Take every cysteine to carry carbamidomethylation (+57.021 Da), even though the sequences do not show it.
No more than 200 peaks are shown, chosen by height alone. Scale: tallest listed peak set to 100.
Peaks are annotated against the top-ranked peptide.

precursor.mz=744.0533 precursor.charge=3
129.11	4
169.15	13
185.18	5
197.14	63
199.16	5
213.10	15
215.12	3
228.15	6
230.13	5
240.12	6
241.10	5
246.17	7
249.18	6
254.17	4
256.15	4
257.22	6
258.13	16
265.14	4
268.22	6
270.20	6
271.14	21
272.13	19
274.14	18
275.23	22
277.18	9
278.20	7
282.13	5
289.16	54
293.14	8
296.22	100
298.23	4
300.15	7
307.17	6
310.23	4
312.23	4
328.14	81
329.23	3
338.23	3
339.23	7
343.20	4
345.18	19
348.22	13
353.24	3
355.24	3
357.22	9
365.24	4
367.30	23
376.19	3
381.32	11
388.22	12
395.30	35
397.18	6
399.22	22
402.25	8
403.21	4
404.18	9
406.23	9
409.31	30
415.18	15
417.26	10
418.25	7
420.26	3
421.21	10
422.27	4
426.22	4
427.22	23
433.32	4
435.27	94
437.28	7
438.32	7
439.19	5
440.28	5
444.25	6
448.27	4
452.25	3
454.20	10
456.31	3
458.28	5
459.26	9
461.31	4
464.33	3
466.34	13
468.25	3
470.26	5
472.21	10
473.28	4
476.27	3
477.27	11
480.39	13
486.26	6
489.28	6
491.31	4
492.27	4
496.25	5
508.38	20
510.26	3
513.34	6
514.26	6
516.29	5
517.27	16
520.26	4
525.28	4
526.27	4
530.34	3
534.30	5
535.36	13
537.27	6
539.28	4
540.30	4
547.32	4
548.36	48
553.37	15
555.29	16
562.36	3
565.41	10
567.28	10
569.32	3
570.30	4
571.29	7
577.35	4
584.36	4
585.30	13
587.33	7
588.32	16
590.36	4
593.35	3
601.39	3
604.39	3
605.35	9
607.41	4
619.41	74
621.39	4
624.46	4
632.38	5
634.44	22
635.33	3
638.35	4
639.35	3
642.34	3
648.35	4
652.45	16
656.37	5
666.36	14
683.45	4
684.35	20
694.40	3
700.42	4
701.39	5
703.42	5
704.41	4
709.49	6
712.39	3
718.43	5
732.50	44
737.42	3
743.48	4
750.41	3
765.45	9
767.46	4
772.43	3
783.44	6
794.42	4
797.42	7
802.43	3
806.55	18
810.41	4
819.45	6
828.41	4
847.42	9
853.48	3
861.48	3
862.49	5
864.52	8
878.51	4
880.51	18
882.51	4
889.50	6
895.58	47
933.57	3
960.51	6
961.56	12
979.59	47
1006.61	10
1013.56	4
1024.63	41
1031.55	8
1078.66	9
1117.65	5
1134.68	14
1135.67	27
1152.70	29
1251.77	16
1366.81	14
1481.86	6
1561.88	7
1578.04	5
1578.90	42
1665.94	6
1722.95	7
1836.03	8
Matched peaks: y2 at 275.23; y3 at 435.27; y4 at 548.36; y5 at 619.41; y6 at 732.50; y7 at 895.58; y8 at 1024.63; y9 at 1152.70; y10 at 1251.77; y11 at 1366.81; y11^2 at 684.35; y12 at 1481.86; y13 at 1578.90; y15 at 1722.95; y16 at 1836.03; b2 at 197.14; b3 at 296.22; b4 at 395.30; b5 at 508.38; b6 at 565.41; b7 at 652.45; b9 at 864.52; b10 at 979.59; b11 at 1078.66; b15^2 at 806.55; y2-H2O at 257.22; y2-NH3 at 258.13; y3-H2O at 417.26; y5-H2O at 601.39; y7-NH3 at 878.51; y8-H2O at 1006.61; y9-H2O at 1134.68; y9-NH3 at 1135.67; b7-H2O at 634.44; b10-H2O at 961.56; a2 at 169.15; a3 at 268.22; a5 at 480.39; b7-H2O 13C at 635.33
Call: VPVVLGSPDDVQEYLAICKK
Certainty: 0.99
Modifications: only the fixed ones | Chemical formula: C100H164N24O31S | Mass error: -15.0 ppm | Explained intensity: 45% | Bonds covered: 17 of 19 | From protein: Fructose-1,6-bisphosphatase 1 (fbp1b, A0A671VE97) | Observed mass: 2229.138 Da | Residues the ladder does not order: V1-P2

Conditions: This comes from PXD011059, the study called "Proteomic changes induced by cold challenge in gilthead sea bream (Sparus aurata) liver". The material is from Sparus aurata. Liver lysed in urea/thiourea/CHAPS buffer with TissueLyser; filter-aided sample preparation (reduction, alkylation, trypsin); nanoLC (NanoAcquity) coupled to Q-TOF Ultima MS/MS; Sequest-HT in Proteome Discoverer; label-free quantification. Experimental condition: material: liver (pool of three fish); time: t0 (start, 18 °C); medium: experimental feed formulation; setting: recirculating aquaculture system tanks; extract: urea/thiourea/CHAPS protein extract, filter-aided tryptic digest. Protease: trypsin. Spectra were acquired on Q-Tof Ultima. Fragment m/z values are accurate only to about 0.5.